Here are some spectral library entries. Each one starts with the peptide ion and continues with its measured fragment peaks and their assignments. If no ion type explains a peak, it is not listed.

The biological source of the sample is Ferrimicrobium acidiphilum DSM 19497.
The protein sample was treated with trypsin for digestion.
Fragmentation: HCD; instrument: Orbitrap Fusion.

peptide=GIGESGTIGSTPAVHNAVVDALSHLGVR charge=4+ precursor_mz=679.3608
171.1128 18 b2
187.0716 14 internal GE
228.1348 15 b3
246.1080 7 internal SGT
274.1038 7 internal GES
329.1833 9 a4
331.2064 8 y3
357.1773 9 b4
426.7565 8 y8^2
581.3523 10 y5
584.2700 11 b7-18
585.6621 31 y17^3
619.3479 11 y18^3
667.3625 45 y20^3
667.6966 69 y20^3 isotope
674.8583 10 precursor-18^4
675.1121 21 precursor-17^4
675.3613 23 precursor-17^4 isotope
675.8782 8 y13^2
697.3524 10 b8-18
705.0562 17 y21^3
705.3910 34 y21^3 isotope
744.4094 19 y14^2
744.9118 22 y14^2 isotope
786.7574 11 y24^3
787.0914 21 y24^3 isotope
852.5057 12 y8
877.9885 66 y17^2
878.4896 84 y17^2 isotope
928.5063 12 y18^2
929.0120 21 y18^2 isotope
967.5289 17 y9
972.0243 16 y19^2
972.5278 26 y19^2 isotope
992.0311 9 y20-17^2
1000.5380 73 y20^2
1001.0408 100 y20^2 isotope
1057.0784 16 y21^2
1057.5813 26 y21^2 isotope
1066.5984 14 y10
ID confidence: 99%

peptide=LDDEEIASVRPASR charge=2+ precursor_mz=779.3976
175.1202 10 y1
430.2429 16 y4
478.7885 12 y9^2
543.3045 15 y10^2
569.3123 9 y5-17
602.2341 10 b5
607.8295 81 y11^2
665.3427 100 y12^2
668.3784 6 y6-17
715.3107 7 b6
755.4207 14 y7-17
770.3937 29 precursor-18^2
826.4569 22 y8-17
939.5404 8 y9-17
1068.5693 7 y10-17
1128.5450 22 b10
1383.6897 10 b13
ID confidence: 99%

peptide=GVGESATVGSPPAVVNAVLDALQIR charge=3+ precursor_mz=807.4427
175.1171 16 y1
529.3496 17 y4
600.3865 20 y5
701.3414 27 b8
715.4119 62 y6
788.4706 35 y15^2
828.4970 100 y7
845.4090 26 b10
927.5616 67 y8
998.6111 24 y9
1110.5308 21 b13
1112.6423 49 y10
1209.6036 43 b14
ID confidence: 99%